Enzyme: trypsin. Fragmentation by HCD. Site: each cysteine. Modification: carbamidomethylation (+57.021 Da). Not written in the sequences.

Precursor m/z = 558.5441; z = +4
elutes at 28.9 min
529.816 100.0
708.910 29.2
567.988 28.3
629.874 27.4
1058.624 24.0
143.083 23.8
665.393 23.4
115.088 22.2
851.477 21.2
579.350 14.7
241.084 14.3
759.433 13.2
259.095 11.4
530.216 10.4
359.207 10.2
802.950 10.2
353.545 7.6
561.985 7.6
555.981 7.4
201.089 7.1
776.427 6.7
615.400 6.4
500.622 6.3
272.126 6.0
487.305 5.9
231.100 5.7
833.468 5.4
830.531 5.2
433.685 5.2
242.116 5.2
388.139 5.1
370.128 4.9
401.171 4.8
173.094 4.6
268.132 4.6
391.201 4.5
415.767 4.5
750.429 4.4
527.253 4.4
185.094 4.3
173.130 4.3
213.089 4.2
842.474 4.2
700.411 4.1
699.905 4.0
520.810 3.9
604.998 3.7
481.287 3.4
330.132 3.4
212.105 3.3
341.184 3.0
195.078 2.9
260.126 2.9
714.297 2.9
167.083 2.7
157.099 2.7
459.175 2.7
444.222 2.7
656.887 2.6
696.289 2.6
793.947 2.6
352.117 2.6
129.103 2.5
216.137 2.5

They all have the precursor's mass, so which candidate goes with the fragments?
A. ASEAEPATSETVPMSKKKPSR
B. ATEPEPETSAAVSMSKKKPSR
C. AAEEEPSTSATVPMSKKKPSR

Answer: C

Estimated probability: 99%
Fragment annotation:
* 115.088 = a2
* 143.083 = b2
* 157.099 = PS-CO internal
* 167.083 = PS-H2O internal
* 173.094 = AT internal
* 185.094 = PS internal
* 201.089 = AE internal
* 216.137 = SK internal
* 231.100 = EE-CO internal
* 241.084 = EE-H2O internal
* 242.116 = TSA-H2O internal
* 259.095 = EE internal
* 260.126 = TSA internal
* 272.126 = b3
* 330.132 = AEE internal
* 353.545 = y9+++
* 359.207 = y3
* 370.128 = EEE-H2O internal
* 388.139 = EEE internal
* 401.171 = b4
* 415.767 = y7++
* 459.175 = AEEE internal
* 481.287 = y8++
* 487.305 = y4
* 520.810 = y9-H2O++
* 529.816 = y9++
* 530.216 = b5
* 567.988 = y16+++
* 579.350 = y10++
* 615.400 = y5
* 629.874 = y11++
* 665.393 = y12++
* 696.289 = b7-H2O
* 699.905 = y13-H2O++
* 700.411 = y13-H2O++ isotope
* 708.910 = y13++
* 714.297 = b7
* 750.429 = y14-H2O++
* 759.433 = y14++
* 793.947 = y15-H2O++
* 802.950 = y15++
* 830.531 = y7
* 842.474 = y16-H2O++
* 851.477 = y16++
* 1058.624 = y9